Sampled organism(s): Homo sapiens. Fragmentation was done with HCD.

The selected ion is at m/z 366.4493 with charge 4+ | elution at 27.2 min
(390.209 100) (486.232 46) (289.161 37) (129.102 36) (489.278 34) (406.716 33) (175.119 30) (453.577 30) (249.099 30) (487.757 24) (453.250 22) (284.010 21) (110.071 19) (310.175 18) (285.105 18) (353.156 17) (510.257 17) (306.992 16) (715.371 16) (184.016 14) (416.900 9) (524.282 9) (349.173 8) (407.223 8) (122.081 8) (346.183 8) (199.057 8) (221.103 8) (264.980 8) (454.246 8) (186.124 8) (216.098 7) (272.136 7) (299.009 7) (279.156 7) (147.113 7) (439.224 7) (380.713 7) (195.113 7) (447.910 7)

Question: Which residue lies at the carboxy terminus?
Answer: R (arginine).

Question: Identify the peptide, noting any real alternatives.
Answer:
  SQHLGKPPEVTNR, probability 99%

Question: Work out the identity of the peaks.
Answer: 175.119 is y1+ | 289.161 is y2+ | 390.209 is y3+ | 489.278 is y4+ | 715.371 is y6+ | 406.716 is y7++ | 216.098 is b2+ | 353.156 is b3+ | 487.757 is b9++ | 272.136 is y2-NH3+ | 186.124 is int GK | 195.113 is int PP | 110.071 is imm. H

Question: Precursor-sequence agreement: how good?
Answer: The deviation from the calculated m/z of 366.4495 is -0.5 ppm.

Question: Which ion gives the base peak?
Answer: The signal at m/z 390.209 corresponds to y3+, namely the last 3 residues (TNR), charge 1+.